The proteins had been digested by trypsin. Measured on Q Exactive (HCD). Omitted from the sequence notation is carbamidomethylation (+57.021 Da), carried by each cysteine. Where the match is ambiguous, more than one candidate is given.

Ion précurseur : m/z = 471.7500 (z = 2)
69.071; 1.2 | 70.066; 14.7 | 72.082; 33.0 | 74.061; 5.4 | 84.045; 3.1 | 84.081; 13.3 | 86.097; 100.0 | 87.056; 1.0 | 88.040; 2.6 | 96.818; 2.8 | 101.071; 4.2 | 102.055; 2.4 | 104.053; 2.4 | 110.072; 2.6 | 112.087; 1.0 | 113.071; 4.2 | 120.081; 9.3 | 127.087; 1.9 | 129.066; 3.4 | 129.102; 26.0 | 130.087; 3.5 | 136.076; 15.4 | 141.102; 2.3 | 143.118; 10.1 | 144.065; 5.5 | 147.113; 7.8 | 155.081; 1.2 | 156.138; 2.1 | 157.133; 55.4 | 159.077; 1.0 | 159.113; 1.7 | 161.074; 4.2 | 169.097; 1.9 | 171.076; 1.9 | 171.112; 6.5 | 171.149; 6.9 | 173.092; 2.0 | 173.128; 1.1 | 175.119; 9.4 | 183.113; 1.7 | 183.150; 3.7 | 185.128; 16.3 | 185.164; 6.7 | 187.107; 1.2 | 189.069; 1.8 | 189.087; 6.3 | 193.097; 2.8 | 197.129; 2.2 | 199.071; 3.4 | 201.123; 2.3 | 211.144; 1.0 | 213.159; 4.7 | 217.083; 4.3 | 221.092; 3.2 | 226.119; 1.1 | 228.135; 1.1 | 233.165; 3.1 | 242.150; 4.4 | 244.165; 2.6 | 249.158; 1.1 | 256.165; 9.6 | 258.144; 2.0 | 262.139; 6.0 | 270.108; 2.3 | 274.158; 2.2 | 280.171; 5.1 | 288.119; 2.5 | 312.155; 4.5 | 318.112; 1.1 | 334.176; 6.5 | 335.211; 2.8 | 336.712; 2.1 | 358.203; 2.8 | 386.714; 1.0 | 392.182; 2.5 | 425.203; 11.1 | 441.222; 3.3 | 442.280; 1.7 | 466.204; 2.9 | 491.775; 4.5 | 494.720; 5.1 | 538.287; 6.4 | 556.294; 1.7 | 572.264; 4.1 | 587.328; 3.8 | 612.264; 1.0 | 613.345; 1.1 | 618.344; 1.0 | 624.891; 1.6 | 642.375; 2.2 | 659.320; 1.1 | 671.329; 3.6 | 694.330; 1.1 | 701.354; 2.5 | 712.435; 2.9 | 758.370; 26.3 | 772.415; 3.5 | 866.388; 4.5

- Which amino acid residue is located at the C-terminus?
  Lysine, K.

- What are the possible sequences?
  ALGYIYDK
Match probability: 99%

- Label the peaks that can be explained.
  84.081 imm(K-NH3), 86.097 imm(L/I), 88.040 imm(D), 129.102 y1-H2O, 130.087 y1-NH3, 136.076 imm(Y), 143.118 int(LG-CO), 147.113 y1, 157.133 a2, 171.112 int(LG), 185.128 b2, 193.097 int(GY-CO), 221.092 int(GY), 242.150 b3, 262.139 y2, 334.176 int(LGY), 392.182 int(IYD), 425.203 y3, 538.287 y4, 701.354 y5, 758.370 y6

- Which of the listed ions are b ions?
  b2 and b3.